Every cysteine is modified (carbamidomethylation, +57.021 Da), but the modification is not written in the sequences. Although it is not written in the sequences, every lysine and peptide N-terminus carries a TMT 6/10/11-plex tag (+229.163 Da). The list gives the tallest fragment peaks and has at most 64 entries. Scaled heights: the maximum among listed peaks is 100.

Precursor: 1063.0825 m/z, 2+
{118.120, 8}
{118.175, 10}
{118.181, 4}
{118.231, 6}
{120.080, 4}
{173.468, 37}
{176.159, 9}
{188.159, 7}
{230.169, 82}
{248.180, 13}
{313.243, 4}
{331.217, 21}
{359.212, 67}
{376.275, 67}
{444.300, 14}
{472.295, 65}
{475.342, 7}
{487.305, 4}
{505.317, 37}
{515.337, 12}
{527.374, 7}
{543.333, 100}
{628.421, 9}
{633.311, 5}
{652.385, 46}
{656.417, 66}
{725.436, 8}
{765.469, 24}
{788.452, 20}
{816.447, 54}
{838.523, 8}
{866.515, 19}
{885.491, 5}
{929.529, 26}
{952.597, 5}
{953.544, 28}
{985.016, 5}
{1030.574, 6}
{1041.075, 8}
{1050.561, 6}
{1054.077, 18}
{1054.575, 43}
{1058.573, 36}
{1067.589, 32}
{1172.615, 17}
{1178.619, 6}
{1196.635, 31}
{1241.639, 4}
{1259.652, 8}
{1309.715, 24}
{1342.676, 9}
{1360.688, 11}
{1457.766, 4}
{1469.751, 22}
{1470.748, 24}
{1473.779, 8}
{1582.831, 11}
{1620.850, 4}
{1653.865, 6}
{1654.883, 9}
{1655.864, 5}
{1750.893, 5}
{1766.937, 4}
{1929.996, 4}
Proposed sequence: ELALCLENSTLFEK
Confidence in the match: 99%
Mods: only the fixed ones
Calculated monoisotopic mass: 2124.1542 Da
Bonds covered: 13 of 13
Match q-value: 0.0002
Protein's organism: Chaetomium thermophilum
Neutral mass: 2124.150 Da
Order not fixed by the main ion series: none
Marked peaks:
{118.120, 8} <none>
{118.175, 10} <none>
{118.181, 4} <none>
{118.231, 6} <none>
{120.080, 4} <imm(F)>
{173.468, 37} <none>
{176.159, 9} <none>
{188.159, 7} <none>
{230.169, 82} <tag ion>
{248.180, 13} <none>
{313.243, 4} <none>
{331.217, 21} <a1+>
{359.212, 67} <b1+>
{376.275, 67} <y1+>
{444.300, 14} <a2+>
{472.295, 65} <b2+>
{475.342, 7} <none>
{487.305, 4} <y2-H2O+>
{505.317, 37} <y2+>
{515.337, 12} <a3+>
{527.374, 7} <none>
{543.333, 100} <b3+>
{628.421, 9} <a4+>
{633.311, 5} <none>
{652.385, 46} <y3+>
{656.417, 66} <b4+>
{725.436, 8} <none>
{765.469, 24} <y4+>
{788.452, 20} <a5+>
{816.447, 54} <b5+>
{838.523, 8} <none>
{866.515, 19} <y5+>
{885.491, 5} <none>
{929.529, 26} <b6+>
{952.597, 5} <none>
{953.544, 28} <y6+>
{985.016, 5} <none>
{1030.574, 6} <a7+>
{1041.075, 8} <none>
{1050.561, 6} <y7-NH3+>
{1054.077, 18} <parent-H2O++>
{1054.575, 43} <parent-NH3++>
{1058.573, 36} <b7+>
{1067.589, 32} <y7+>
{1172.615, 17} <b8+>
{1178.619, 6} <y8-H2O+>
{1196.635, 31} <y8+>
{1241.639, 4} <b9-H2O+>
{1259.652, 8} <b9+>
{1309.715, 24} <y9+>
{1342.676, 9} <b10-H2O+>
{1360.688, 11} <b10+>
{1457.766, 4} <none>
{1469.751, 22} <y10+>
{1470.748, 24} <y10+ iso1>
{1473.779, 8} <b11+>
{1582.831, 11} <y11+>
{1620.850, 4} <b12+>
{1653.865, 6} <y12+>
{1654.883, 9} <none>
{1655.864, 5} <none>
{1750.893, 5} <none>
{1766.937, 4} <y13+>
{1929.996, 4} <none>

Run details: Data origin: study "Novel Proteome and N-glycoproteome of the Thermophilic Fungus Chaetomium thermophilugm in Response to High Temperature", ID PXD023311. The sample comes from Thermochaetoides thermophila. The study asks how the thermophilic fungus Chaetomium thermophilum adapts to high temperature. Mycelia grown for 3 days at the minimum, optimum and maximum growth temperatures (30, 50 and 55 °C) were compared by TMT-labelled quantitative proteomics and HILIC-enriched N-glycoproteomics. Sample details: strain: CGMCC 3.17990; material: mycelium; medium: CCM medium; time: 3 days growth; temperature: 30, 50 and 55 °C mixed in one TMT set; fraction: 3. The proteins had been digested by trypsin. Tandem mass spectra were obtained on Q Exactive Plus by means of HCD fragmentation.